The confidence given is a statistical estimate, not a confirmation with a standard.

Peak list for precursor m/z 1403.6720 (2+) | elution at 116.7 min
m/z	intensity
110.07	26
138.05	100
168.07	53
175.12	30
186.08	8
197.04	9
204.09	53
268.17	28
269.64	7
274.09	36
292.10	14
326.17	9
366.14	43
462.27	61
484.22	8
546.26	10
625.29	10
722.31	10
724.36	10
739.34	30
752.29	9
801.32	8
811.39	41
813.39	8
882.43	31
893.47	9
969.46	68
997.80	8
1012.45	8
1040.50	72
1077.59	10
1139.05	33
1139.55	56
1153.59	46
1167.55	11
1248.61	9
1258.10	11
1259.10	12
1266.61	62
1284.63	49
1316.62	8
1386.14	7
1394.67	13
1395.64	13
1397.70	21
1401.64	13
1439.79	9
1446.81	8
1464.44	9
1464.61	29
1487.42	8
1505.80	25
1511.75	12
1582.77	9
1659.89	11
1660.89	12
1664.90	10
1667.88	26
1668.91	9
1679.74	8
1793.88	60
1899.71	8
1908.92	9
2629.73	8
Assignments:
y1 +R	175.12
y4 +STV	462.27
y6 +FD	724.36
y7 +S	811.39
y8 +A	882.43
y9 +S	969.46
y10 +A	1040.50
y11 +L	1153.59
y12 +M	1284.63
y13 +L	1397.70
y14 +N	1511.75
y17 +PNA	1793.88
y22^2+	1139.05
y23^2+ +G	1167.55
y25^2+ +PT	1266.61
b10	1012.45
y25-NH3^2+	1258.10
int. PGTNN	484.22
y22^2+ 13C	1139.55
Likeliest peptide: WSPTGPGTNNPNANLMLASASFDSTVR picked at isotope +1 - highly likely
Modified residues: none
Elemental formula: C120H185N35O41S
Protein match: F-box-like/WD repeat-containing protein TBL1XR1 (TBL1XR1, Q9BZK7)
Location: 399-425
Species: Homo sapiens
Observed mass: 2805.329 Da (M+1 peak)

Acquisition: The specimen is from Homo sapiens. Sample conditions: strain: SH-SY5Y; material: cells; genotype: tetracycline-inducible TrkA expression, induced; treatment: NGF, unstimulated control (SILAC mix); method: Q Exactive, triple SILAC labelling; extract: whole proteome, fractionated; silac time points: 0, 24, 48 h; fraction: F6. Digestion was done with trypsin. Fragmentation used: HCD.